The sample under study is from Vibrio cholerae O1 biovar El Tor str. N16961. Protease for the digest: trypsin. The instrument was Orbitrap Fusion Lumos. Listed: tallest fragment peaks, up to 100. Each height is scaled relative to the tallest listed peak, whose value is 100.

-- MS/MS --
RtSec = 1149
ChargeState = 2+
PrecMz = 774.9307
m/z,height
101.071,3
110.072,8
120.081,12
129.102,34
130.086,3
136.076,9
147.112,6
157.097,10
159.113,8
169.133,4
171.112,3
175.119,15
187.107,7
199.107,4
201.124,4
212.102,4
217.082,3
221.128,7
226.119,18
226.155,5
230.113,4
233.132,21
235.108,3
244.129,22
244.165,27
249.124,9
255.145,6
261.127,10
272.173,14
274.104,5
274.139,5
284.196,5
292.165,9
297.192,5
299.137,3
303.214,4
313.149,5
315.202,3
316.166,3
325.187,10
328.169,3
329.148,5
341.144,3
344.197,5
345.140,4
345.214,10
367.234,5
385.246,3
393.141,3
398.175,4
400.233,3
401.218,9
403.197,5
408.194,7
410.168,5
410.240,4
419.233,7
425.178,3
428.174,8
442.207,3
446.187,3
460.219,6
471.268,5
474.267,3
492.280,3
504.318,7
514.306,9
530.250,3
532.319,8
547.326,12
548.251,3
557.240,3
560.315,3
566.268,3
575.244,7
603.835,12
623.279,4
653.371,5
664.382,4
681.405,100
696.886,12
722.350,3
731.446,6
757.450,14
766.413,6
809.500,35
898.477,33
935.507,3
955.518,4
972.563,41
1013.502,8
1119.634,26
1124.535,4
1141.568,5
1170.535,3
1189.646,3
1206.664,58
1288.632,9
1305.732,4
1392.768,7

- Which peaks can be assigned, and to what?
  101.07  imm Q
120.08  imm F
129.10  a2
136.08  imm Y
157.10  b2
159.11  int. VS-CO
175.12  y1
187.11  int. VS
226.12  b3-H2O
226.16  int. KP
235.11  int. SF
244.13  b3
255.15  y2-NH3
272.17  y2
274.14  int. SVS
292.17  int. YK
325.19  b4-H2O
398.18  int. SFY
400.23  y3
410.24  int. PIAQ
471.27  y4
560.32  y9++
603.84  y10++
653.37  y11++
664.38  y6-NH3
681.41  y6
696.89  y12++
722.35  b7-H2O
766.41  parent-NH3++
809.50  y7
972.56  y8
1119.63  y9
1189.65  y10-NH3
1206.66  y10
1305.73  y11
1392.77  y12

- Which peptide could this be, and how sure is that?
  GVSVSFYKPIAQPR (99%)